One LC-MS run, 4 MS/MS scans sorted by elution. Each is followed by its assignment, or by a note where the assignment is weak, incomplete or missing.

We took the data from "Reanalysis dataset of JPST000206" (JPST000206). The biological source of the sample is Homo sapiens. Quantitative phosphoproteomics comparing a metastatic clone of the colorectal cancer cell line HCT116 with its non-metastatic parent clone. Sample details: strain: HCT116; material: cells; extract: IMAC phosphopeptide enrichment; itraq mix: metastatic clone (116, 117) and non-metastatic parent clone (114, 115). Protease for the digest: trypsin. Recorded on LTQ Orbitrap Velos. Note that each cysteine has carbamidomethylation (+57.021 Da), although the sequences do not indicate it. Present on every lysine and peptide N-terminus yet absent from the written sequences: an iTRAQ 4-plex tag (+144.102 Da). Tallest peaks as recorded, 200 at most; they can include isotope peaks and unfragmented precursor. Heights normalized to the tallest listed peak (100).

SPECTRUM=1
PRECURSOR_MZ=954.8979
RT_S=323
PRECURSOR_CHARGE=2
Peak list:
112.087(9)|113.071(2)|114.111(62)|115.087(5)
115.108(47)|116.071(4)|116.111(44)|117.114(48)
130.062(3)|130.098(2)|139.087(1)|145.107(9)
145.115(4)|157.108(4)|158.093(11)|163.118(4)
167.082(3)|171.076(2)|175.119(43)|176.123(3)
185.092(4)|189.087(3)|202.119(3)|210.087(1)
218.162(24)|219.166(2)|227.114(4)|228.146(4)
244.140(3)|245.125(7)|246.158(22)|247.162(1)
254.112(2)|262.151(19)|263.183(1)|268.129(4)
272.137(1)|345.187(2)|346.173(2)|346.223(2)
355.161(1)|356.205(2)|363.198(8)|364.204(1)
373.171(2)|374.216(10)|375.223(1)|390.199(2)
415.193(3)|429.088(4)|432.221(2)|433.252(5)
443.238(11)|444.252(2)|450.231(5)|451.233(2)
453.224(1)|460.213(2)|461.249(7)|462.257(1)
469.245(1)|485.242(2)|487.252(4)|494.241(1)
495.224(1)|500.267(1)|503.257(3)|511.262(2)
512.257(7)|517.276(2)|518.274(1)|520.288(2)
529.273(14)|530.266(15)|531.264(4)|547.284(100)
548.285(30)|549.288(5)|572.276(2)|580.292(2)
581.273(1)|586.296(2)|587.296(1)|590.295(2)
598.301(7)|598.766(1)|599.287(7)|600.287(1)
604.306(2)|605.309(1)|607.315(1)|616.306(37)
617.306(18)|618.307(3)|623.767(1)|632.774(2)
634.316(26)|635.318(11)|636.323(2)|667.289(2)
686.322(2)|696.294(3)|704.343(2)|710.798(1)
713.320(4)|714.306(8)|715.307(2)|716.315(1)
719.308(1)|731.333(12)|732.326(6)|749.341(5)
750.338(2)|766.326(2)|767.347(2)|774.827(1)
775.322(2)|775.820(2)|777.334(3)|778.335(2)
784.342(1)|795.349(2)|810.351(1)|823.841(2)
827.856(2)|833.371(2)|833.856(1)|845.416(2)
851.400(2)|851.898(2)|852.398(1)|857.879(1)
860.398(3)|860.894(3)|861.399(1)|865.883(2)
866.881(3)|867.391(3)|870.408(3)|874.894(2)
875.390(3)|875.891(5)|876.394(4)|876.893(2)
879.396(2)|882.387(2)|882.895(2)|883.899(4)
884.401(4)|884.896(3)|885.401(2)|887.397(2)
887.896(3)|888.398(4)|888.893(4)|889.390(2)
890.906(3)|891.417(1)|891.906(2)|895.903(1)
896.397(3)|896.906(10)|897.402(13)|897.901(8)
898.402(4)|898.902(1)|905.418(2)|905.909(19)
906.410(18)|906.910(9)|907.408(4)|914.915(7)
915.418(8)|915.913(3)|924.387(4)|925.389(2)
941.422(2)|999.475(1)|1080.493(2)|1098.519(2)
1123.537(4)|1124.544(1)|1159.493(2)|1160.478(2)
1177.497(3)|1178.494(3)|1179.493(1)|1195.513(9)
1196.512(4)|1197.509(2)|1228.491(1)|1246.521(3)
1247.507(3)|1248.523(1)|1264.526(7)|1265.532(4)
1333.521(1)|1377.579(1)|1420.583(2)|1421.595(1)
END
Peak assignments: y1 +R (175.12), y2 +S (262.15), y3 +T (363.20), y4 +S (450.23), y5 +P (547.28), b1 +T (246.16), b2 +Q (374.22), b3 +S (461.25), b6 +SSC (795.35), b7 +E (924.39), b8 +R (1080.49), b9 +D (1195.51), y1-H2O (157.11), y1-NH3 (158.09), y2-H2O (244.14), y2-NH3 (245.13), y3-H2O (345.19), y3-NH3 (346.17), y4-H2O (432.22), y5-H2O (529.27), y6-H3PO4 (616.31), y7-H3PO4 (731.33), y13-H3PO4++ (719.31), b2-H2O (356.21), b3-H2O (443.24), b4-H2O (530.27), b6-H2O (777.33), b9-H2O (1177.50), b10-H3PO4 (1264.53), b10-H3PO4++ (632.77), a1 (218.16), a2 (346.22), a3 (433.25), a6 (767.35), a7 (896.40), p-H3PO4++ (905.91), int. PS-H2O (167.08), int. ST-H2O (171.08), int. PS (185.09), int. ST (189.09), int. RD (272.14), int. PSTS (373.17), Imm-R-NH3 (112.09), tag reporter (114.11), tag reporter (115.11), tag reporter (116.11), tag reporter (117.11), y1 isotope (176.12), a1 isotope (219.17), b1 isotope (247.16), y3 isotope (364.20), b2 isotope (375.22), y4 isotope (451.23), b3 isotope (462.26), y5 isotope (548.29), y5 2nd isotope (549.29), y6-H3PO4 isotope (617.31), y6-H3PO4 2nd isotope (618.31), b6-H2O isotope (778.34), p-H3PO4++ isotope (906.41), p-H3PO4++ 2nd isotope (906.91), p-H3PO4++ 3rd isotope (907.41), b7 isotope (925.39), b9-H2O isotope (1178.49), b9-H2O 2nd isotope (1179.49), b9 isotope (1196.51), b9 2nd isotope (1197.51), b10-H3PO4 isotope (1265.53)
Assignment: TQSSSCERDS(+79.97)PSTSR
Estimated probability: 99%
Share of listed intensity explained: 66%; Neutral mass: 1907.781 Da; Residues the ladder does not order: S4-C6

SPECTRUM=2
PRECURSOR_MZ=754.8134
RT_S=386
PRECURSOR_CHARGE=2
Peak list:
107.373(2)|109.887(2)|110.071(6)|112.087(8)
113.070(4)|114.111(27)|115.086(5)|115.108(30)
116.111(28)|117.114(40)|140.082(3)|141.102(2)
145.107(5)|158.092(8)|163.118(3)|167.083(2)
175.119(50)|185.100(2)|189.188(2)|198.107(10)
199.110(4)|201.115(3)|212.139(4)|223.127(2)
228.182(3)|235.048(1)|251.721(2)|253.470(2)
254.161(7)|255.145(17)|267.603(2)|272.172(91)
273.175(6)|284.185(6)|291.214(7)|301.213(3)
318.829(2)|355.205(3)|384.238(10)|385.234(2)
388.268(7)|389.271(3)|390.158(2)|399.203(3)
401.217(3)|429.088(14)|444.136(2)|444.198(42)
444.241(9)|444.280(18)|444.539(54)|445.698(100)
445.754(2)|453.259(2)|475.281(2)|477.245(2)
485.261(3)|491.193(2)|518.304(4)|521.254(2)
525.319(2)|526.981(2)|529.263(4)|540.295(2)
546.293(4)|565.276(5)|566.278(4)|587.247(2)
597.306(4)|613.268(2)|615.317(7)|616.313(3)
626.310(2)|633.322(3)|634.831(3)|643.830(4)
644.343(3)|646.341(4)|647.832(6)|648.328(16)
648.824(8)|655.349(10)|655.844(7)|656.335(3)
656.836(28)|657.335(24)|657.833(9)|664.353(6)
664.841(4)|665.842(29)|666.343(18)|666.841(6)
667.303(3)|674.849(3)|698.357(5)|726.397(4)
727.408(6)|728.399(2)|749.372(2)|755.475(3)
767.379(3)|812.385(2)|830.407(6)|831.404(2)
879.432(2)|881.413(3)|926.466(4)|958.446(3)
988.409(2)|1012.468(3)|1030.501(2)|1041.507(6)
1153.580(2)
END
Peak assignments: y1 +R (175.12), y2 +P (272.17), b1 +R (301.21), b3 +MN (546.29), y1-NH3 (158.09), y2-H2O (254.16), y2-NH3 (255.15), y3-H3PO4 (355.21), y5-H3PO4 (540.30), y6-H3PO4 (597.31), y7-H3PO4 (698.36), y7-NH3++ (390.16), b3-NH3 (529.26), b4-H3PO4 (615.32), b7-H3PO4 (830.41), b8-H3PO4 (958.45), a3 (518.30), Imm-R-NH3 (112.09), tag reporter (114.11), tag reporter (115.11), tag reporter (116.11), tag reporter (117.11), y2 isotope (273.18), b7-H3PO4 isotope (831.40)
Assignment: RMNS(+79.97)TGGQT(+79.97)PR
Estimated probability: 90%
Close rivals: RMNST(+79.97)GGQT(+79.97)PR 5%
Localization is not certain.
Share of listed intensity explained: 36%; Neutral mass: 1507.612 Da; Residues the ladder does not order: M2-N3, S4-T9

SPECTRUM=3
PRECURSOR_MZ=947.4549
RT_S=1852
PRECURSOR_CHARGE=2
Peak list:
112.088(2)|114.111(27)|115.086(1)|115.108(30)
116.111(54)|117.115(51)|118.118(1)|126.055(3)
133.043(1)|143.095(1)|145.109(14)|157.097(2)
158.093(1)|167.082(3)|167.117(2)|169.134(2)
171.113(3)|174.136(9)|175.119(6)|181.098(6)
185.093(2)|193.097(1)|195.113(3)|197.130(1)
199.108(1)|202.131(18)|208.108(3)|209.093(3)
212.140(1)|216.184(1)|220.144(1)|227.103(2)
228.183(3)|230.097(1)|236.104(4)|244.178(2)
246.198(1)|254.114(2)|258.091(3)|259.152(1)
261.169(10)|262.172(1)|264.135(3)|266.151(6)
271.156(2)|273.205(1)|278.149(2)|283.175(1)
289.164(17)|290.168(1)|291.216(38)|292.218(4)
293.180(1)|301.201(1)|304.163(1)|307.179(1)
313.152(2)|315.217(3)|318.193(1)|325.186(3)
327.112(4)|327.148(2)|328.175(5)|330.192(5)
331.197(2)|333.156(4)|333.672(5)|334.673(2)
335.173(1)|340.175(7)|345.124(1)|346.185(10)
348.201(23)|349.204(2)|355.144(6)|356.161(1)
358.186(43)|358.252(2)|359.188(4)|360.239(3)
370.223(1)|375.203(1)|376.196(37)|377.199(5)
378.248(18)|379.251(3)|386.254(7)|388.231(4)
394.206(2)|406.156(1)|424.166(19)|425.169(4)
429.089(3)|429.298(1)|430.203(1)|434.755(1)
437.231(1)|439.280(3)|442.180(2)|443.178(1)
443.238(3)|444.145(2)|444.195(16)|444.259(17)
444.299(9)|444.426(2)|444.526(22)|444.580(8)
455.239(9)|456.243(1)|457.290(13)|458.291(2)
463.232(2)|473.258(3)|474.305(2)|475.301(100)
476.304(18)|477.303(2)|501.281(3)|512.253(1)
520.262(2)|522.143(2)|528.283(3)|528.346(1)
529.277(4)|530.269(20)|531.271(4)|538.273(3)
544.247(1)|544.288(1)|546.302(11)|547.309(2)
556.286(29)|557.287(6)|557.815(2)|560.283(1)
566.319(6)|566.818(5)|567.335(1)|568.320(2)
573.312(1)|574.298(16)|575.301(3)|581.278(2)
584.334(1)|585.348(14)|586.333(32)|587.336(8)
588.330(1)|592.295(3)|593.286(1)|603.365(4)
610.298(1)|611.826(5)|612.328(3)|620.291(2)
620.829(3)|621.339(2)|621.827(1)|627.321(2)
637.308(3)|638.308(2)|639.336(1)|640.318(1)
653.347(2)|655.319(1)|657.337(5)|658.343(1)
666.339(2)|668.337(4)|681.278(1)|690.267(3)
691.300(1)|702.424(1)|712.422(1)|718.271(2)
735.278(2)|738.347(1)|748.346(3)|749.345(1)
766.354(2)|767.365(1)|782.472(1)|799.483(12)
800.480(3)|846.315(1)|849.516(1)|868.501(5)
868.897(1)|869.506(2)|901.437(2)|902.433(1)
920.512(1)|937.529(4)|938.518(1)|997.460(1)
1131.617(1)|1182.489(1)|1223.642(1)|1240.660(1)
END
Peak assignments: y1 +K (291.22), y2 +S (378.25), y3 +P (475.30), y4 +Q (603.37), y5 +V (702.42), y6 +P (799.48), b1 +G (202.13), b2 +S (289.16), b3 +S (376.20), b5 +PT (574.30), y1-H2O (273.21), y2-H2O (360.24), y3-H2O (457.29), y4-H2O (585.35), y4-NH3 (586.33), y7-H3PO4 (868.50), y7-H3PO4++ (434.76), y10-H3PO4++ (611.83), b2-H2O (271.16), b3-H2O (358.19), b4-H2O (455.24), b5-H2O (556.29), b9-H3PO4 (997.46), a1 (174.14), a2 (261.17), a3 (348.20), a5 (546.30), int. SP-CO (157.10), int. SP-H2O (167.08), int. PP-CO (167.12), int. PV-CO (169.13), int. PT-CO (171.11), int. PT-H2O (181.10), int. SP (185.09), int. PP (195.11), int. PV (197.13), int. PT (199.11), int. PC-CO (230.10), int. PC (258.09), int. QPS (313.15), int. PVQ (325.19), int. PPC (355.14), int. PPCS(+79.97) (522.14), int. PPCS(+79.97)PV (718.27), Imm-C(cam) (133.04), intact tag (145.11), tag reporter (114.11), tag reporter (115.11), tag reporter (116.11), tag reporter (117.12), tag reporter isotope (118.12), a2 isotope (262.17), b2 isotope (290.17), y1 isotope (292.22), a3 isotope (349.20), b3-H2O isotope (359.19), b3 isotope (377.20), y2 isotope (379.25), b4-H2O isotope (456.24), y3-H2O isotope (458.29), y3 isotope (476.30), y3 2nd isotope (477.30), a5 isotope (547.31), b5-H2O isotope (557.29), b5 isotope (575.30), y4-NH3 isotope (587.34), y10-H3PO4++ isotope (612.33), y6 isotope (800.48), y7-H3PO4 isotope (869.51)
Assignment: GSSPTPPCS(+79.97)PVQPSK
Estimated probability: 98%
Share of listed intensity explained: 66%; Neutral mass: 1892.895 Da; Residues the ladder does not order: P4-T5, P6-S9

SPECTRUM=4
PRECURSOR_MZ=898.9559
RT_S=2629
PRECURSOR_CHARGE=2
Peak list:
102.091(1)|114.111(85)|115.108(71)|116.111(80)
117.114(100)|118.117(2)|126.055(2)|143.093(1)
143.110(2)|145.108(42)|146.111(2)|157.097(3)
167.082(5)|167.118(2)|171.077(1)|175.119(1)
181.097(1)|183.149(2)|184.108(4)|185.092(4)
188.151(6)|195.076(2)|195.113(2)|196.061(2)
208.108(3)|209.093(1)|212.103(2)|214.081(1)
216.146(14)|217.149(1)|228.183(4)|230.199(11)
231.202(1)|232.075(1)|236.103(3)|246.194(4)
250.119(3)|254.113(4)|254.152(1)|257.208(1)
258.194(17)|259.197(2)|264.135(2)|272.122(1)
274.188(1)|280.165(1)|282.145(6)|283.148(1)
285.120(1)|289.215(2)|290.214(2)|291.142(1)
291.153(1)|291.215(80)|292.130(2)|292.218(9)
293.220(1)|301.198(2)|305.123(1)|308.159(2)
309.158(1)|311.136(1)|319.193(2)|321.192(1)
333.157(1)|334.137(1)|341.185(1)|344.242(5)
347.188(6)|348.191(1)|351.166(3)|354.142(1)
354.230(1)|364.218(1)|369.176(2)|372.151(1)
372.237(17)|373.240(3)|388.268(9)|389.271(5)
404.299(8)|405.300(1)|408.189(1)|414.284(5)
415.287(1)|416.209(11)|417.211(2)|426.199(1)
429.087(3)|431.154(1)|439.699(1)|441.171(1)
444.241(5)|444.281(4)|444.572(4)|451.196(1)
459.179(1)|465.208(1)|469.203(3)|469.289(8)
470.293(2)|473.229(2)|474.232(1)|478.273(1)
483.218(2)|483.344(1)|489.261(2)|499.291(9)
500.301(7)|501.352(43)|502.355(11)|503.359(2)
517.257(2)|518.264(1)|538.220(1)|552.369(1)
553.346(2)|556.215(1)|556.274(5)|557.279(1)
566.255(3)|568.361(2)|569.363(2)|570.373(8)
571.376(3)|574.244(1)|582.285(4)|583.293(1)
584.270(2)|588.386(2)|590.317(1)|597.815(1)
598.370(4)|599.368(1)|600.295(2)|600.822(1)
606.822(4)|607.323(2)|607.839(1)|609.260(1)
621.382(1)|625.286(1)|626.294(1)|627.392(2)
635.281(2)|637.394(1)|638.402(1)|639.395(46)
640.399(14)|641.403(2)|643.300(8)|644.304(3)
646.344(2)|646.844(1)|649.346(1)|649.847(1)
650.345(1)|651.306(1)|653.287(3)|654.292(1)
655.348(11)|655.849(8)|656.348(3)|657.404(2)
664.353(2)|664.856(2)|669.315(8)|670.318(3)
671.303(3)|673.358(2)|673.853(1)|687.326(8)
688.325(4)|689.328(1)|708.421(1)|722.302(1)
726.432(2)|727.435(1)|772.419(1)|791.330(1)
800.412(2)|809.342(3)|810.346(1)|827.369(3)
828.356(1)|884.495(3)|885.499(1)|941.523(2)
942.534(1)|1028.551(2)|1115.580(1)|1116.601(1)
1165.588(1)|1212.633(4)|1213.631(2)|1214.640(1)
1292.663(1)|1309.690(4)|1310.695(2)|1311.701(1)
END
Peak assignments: y1 +K (291.22), y2 +I (404.30), y3 +P (501.35), b1 +I (258.19), b2 +N (372.24), b3 +P (469.29), y1-NH3 (274.19), y3-H2O (483.34), y4-H3PO4 (570.37), y5-H3PO4 (657.40), y13-H3PO4++ (664.35), b2-H2O (354.23), a1 (230.20), a2 (344.24), int. PSS-H2O (254.11), int. PPS-H2O (264.14), int. PSS (272.12), int. PPS (282.15), int. NPP (309.16), int. PPSS (369.18), int. PPSSG (426.20), int. PPSSGG (483.22), intact tag (145.11), tag reporter (114.11), tag reporter (115.11), tag reporter (116.11), tag reporter (117.11), tag reporter isotope (118.12), intact tag isotope (146.11), a1 isotope (231.20), b1 isotope (259.20), int. PPS isotope (283.15), y1 isotope (292.22), y1 2nd isotope (293.22), b2 isotope (373.24), y2 isotope (405.30), b3 isotope (470.29), y3 isotope (502.36), y3 2nd isotope (503.36), y4-H3PO4 isotope (571.38), y13-H3PO4++ isotope (664.86)
Assignment: INPPSSGGTSSS(+79.97)PIK
Estimated probability: 25%
Close rivals: INPPS(+79.97)SGGTSSSPIK 20%; INPPSSGGTSS(+79.97)SPIK 15%; INPPSS(+79.97)GGTSSSPIK 15%
Localization is not certain.
Neutral mass: 1795.897 Da